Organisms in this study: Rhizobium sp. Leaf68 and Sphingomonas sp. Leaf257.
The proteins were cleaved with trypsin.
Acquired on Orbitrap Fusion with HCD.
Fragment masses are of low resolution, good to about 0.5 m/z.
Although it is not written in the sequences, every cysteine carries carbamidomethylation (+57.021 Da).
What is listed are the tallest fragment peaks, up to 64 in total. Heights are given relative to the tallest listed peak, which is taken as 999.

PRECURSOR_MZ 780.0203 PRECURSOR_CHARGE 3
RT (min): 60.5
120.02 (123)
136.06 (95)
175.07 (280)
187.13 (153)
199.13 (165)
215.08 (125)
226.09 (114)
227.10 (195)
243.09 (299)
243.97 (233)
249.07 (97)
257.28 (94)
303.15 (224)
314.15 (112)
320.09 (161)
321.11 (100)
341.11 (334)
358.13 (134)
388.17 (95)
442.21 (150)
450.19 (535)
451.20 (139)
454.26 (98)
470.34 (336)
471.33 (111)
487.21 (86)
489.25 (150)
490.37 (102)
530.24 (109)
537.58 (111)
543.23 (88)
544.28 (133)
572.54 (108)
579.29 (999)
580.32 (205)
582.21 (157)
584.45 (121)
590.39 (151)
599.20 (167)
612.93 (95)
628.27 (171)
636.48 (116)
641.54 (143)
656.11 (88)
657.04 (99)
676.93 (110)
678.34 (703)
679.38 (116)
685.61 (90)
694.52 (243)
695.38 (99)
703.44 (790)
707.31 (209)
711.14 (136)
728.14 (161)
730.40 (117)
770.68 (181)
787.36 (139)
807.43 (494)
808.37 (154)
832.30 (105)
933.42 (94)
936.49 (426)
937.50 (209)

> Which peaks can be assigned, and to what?
175.07 y1+, 303.15 y2+, 450.19 y3+, 579.29 y4+, 678.34 y5+, 807.43 y6+, 936.49 y7+, 590.39 y9++, 703.44 y11++, 243.09 b2+, 314.15 b3+, 933.42 b9+, 215.08 a2+, 787.36 b8-NH3+ or y13-H2O++, 120.02 imm. F, 451.20 y3+ isotope, 679.38 y5+ isotope, 808.37 y6+ isotope, 937.50 y7+ isotope

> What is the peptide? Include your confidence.
1. LEAGQTFGEPENEEEVEFQR 0.99

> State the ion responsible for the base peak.
Assignment for m/z 579.29: y4+, i.e. the last 4 residues (EFQR), charge 1+.

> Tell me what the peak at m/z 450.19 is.
m/z 450.19 is assigned as y3+, that is, the last 3 residues (FQR), charge 1+.

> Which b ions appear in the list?
b2, b3 and b9.

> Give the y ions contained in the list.
y1, y2, y3, y4, y5, y6, y7, y9 and y11.